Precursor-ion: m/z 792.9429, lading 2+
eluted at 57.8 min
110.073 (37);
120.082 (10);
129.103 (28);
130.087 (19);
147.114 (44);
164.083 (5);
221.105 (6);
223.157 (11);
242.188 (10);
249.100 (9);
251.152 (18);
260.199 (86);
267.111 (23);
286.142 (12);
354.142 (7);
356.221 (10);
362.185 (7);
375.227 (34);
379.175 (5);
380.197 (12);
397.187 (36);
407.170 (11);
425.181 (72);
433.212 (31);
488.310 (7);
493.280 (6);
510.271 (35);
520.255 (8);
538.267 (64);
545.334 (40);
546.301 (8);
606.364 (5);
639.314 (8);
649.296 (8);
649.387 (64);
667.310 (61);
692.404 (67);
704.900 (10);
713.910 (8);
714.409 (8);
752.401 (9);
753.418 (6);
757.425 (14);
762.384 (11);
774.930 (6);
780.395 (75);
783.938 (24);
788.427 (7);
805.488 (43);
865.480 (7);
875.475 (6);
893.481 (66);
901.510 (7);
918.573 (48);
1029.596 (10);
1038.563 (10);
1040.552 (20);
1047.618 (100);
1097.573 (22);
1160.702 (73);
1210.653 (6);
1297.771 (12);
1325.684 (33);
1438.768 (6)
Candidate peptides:
  ASEHLELIFGLDLK 0.99
PTMs: none
Formula: C73H117N17O22
Source protein: Melanoma-associated antigen B10 (MAGEB10, Q96LZ2)
Position in protein: 156-169
Labelled peaks: y1 at 147.114 | y2 at 260.199 | y3 at 375.227 | y4 at 488.310 | y5 at 545.334 | y6 at 692.404 | y7 at 805.488 | y8 at 918.573 | y9 at 1047.618 | y10 at 1160.702 | y11 at 1297.771 | y11++ at 649.387 | y12++ at 713.910 | y13++ at 757.425 | b4 at 425.181 | b5 at 538.267 | b6 at 667.310 | b7 at 780.395 | b8 at 893.481 | b9 at 1040.552 | b10 at 1097.573 | b11 at 1210.653 | b12 at 1325.684 | b13 at 1438.768 | y1-H2O at 129.103 | y1-NH3 at 130.087 | y2-H2O at 242.188 | y12-H2O++ at 704.900 | b4-H2O at 407.170 | b5-H2O at 520.255 | b6-H2O at 649.296 | b7-H2O at 762.384 | b8-H2O at 875.475 | a4 at 397.187 | a5 at 510.271 | a6 at 639.314 | a7 at 752.401 | a8 at 865.480 | precursor-H2O++ at 783.938 | int. HL-CO at 223.157 | int. EH-H2O at 249.100 | int. HL at 251.152 | int. EH at 267.111 | int. GLD at 286.142 | int. SEH at 354.142 | int. LEL at 356.221 | int. EHL-H2O at 362.185 | int. EHL at 380.197 | int. FGLD at 433.212 | int. HLEL at 493.280 | Imm-H at 110.073 | Imm-F at 120.082 | y12++ isotope at 714.409

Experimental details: The sample was sourced from Homo sapiens. Protein cleavage by trypsin. Spectra were acquired by HCD fragmentation.